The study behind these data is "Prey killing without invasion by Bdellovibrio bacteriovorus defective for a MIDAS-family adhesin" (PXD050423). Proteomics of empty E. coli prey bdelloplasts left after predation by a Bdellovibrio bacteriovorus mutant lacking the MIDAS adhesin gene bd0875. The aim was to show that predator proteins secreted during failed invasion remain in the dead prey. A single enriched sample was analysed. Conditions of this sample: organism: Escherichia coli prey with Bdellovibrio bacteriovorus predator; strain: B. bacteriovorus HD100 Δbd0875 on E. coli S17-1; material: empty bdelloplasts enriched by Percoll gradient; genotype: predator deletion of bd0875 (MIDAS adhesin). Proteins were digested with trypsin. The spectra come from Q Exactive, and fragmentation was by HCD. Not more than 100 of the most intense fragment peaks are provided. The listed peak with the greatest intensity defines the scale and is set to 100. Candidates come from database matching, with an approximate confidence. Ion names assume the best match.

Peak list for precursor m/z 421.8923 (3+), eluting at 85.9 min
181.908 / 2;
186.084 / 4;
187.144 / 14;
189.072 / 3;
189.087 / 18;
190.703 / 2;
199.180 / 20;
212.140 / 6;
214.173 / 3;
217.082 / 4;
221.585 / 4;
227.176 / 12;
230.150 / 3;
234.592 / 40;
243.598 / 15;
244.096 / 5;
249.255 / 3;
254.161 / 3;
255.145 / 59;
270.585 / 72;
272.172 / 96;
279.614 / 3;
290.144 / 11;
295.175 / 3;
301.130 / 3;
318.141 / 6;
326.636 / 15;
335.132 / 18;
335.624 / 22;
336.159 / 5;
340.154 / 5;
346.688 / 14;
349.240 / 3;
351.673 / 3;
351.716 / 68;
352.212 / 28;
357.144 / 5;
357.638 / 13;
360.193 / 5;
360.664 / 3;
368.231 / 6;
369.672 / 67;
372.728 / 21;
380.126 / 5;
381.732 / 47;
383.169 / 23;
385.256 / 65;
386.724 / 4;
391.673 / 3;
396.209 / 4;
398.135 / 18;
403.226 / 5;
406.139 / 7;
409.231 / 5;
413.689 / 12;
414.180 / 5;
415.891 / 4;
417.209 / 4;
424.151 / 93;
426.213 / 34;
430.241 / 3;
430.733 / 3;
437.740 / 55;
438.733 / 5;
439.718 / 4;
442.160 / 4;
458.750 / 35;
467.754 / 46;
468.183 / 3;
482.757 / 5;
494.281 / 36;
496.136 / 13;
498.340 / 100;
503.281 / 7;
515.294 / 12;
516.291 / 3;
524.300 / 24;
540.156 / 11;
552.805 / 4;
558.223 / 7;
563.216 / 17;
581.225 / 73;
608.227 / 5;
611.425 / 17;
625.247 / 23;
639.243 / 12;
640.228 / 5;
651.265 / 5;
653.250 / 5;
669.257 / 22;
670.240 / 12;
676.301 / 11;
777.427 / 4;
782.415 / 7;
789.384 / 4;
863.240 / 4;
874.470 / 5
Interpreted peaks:
189.087	a2
217.082	b2
254.161	y2-18
255.145	y2-17
272.172	y2
368.231	y3-17
385.256	y3
415.891	prec-18^3+
430.241	y7-18^2+
430.733	y7-17^2+
458.750	y8-18^2+
467.754	y8^2+
498.340	y4
515.294	y9-18^2+
524.300	y9^2+
540.156	b5
611.425	y5
625.247	a6
653.250	b6
Sequence: DTIGDIIILPR with a calcium ion in place of two protons (+37.947 Da) (unlocalised) (confidence 0.90)
Measured neutral mass: 1262.655 Da